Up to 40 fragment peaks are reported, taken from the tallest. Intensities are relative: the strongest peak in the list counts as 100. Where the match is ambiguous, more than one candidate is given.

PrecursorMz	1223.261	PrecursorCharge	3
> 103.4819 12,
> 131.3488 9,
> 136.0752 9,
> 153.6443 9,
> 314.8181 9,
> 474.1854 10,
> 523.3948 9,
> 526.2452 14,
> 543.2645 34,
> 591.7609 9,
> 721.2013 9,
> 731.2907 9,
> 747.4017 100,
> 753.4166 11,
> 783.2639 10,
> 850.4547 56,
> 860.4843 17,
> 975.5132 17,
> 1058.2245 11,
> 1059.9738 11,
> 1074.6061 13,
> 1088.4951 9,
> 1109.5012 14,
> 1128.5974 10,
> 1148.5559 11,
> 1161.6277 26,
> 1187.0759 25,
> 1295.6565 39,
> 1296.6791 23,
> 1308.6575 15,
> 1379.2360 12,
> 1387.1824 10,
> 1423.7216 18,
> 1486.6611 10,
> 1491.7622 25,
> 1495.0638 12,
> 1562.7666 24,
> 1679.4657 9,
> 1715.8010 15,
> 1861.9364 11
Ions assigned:
  747.4017 y6+
  860.4843 y7+ +I
  975.5132 y8+ +D
  1161.6277 y10+ +SV
  1308.6575 y11+ +F
  1423.7216 y12+ +D
  1861.9364 y15+ +FYQ
  1088.4951 y18++ +GPC[+57.0215]
  1562.7666 y27++
  543.2645 b4+
  850.4547 b7+ +PPL
  1295.6565 b11+
  1491.7622 b13+ +PV
  526.2452 b4-NH3+
  136.0752 imm Y
Proposed peptides:
#1 KNNWPPLPSNFPVGPC[+57.0215]FYQDFSVDIPVEFQK with an M+1 precursor [likely]
#2 KNNWPPLPSNFPVGPC[+57.0215]FYQ[+0.9840]DFSVDIPVEFQK [long shot]
Organism: Homo sapiens | Precursor neutral mass: 3666.761 Da (M+1 peak)

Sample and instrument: Sample: Homo sapiens. Proteins were proteolysed with trypsin. Note that fragmentation was by HCD.